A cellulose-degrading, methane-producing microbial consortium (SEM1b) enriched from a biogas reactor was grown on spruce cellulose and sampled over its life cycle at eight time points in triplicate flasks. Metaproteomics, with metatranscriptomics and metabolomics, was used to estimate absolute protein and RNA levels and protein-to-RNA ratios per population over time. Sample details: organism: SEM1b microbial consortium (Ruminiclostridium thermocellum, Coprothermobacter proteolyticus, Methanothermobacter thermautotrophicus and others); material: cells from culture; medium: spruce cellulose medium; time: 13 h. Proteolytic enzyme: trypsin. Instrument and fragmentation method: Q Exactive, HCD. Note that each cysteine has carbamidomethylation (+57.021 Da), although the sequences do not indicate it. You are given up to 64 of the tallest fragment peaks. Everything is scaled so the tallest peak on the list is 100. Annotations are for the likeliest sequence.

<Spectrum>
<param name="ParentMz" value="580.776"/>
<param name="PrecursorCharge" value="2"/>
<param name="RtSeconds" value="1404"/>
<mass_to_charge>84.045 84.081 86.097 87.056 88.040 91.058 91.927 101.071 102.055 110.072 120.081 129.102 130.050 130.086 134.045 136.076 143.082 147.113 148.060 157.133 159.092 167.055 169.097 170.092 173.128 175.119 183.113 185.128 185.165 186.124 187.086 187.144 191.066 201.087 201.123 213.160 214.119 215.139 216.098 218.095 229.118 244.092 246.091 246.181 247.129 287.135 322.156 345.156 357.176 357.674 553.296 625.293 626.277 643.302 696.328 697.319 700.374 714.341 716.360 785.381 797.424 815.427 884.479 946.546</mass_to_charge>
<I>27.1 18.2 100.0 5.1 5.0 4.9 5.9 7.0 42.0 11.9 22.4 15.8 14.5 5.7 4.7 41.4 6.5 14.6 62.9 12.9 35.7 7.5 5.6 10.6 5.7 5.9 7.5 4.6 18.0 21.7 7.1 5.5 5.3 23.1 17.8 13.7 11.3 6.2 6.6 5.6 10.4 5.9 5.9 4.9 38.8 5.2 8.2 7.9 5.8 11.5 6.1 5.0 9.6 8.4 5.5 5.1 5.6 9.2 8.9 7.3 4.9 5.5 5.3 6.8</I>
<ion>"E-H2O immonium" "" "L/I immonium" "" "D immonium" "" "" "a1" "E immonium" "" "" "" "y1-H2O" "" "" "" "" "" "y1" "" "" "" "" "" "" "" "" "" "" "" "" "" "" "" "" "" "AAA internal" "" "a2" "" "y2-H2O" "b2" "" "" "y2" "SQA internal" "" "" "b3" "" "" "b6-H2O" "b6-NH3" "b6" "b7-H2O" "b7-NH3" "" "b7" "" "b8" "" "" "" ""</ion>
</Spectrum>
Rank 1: QDLSQAAAEVE, probability 99%
Modifications: none
Elemental formula: C47H77N13O21
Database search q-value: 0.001
Order not shown by the fragments: Q1-D2, S4-A6